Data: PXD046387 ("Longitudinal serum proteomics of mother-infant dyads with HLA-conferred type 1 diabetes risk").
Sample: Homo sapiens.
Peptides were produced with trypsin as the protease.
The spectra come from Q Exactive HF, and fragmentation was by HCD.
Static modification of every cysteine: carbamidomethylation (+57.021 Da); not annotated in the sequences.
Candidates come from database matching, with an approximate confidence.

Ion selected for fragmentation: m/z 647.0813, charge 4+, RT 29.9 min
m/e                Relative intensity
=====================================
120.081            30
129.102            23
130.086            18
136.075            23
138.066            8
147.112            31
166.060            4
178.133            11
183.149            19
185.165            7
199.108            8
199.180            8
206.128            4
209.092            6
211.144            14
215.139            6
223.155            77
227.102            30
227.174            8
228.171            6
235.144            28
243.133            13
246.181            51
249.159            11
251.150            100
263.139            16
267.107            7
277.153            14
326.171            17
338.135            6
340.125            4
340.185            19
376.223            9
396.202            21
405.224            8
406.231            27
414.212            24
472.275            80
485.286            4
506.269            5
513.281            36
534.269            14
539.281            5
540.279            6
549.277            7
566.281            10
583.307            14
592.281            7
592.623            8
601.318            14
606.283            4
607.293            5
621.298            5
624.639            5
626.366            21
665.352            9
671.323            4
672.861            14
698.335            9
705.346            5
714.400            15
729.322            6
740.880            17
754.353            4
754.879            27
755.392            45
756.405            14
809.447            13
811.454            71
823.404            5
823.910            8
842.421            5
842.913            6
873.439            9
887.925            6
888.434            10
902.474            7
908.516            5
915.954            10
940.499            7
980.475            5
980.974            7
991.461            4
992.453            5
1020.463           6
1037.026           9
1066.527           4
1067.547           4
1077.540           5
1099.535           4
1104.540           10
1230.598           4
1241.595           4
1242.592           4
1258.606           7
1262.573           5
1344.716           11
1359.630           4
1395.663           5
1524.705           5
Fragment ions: 147.112 y1, 246.181 y2, 472.275 y4, 601.318 y5, 714.400 y6, 811.454 y7, 406.231 y7^2+, 940.499 y8, 539.281 y9^2+, 1344.716 y12, 672.861 y12^2+, 842.421 y15^2+, 915.954 y16^2+, 980.475 y17^2+, 1037.026 y18^2+, 251.150 b2, 414.212 b3, 513.281 b4, 626.366 b5, 902.474 b7, 1104.540 b9, 1241.595 b10, 621.298 b10^2+, 1395.663 b12, 698.335 b12^2+, 754.879 b13^2+, 823.404 b14^2+, 549.277 b14^3+, 887.925 b15^2+, 592.281 b15^3+, 624.639 b16^3+, 705.346 b18^3+, 129.102 y1-H2O, 130.086 y1-NH3, 228.171 y2-H2O, 583.307 y5-H2O, 396.202 b3-H2O, 223.155 a2, 485.286 a4, 183.149 int PL-CO, 199.108 int EP-CO, 209.092 int EP-H2O, 211.144 int PL, 215.139 int LE-CO, 227.102 int EP, 235.144 int YV-CO, 243.133 int LE, 249.159 int LY-CO, 263.139 int YV, 267.107 int HE, 277.153 int LY, 326.171 int PEV, 340.125 int SDH, 340.185 int EPL, 376.223 int LYV, 405.224 int HPGI, 534.269 int PGIHE, 566.281 int PLEPE, 665.352 int PLEPEV, 120.081 immonium F, 136.075 immonium Y, 823.910 b14^2+ isotope, 888.434 b15^2+ isotope, 980.974 y17^2+ isotope, 1242.592 b10 isotope
Putative peptide: HLYVLEFSDHPGIHEPLEPEVK
Reliability: secure
PTMs: none
Molecular formula: C120H177N29O35
Precursor error: -0.0 ppm
Share of listed intensity explained: 81%
Bond coverage: 17 of 21
Organism: Homo sapiens
Observed mass: 2584.296 Da
Order taken from the database: H1-L2, S8-D9, P11-G12, P19-E20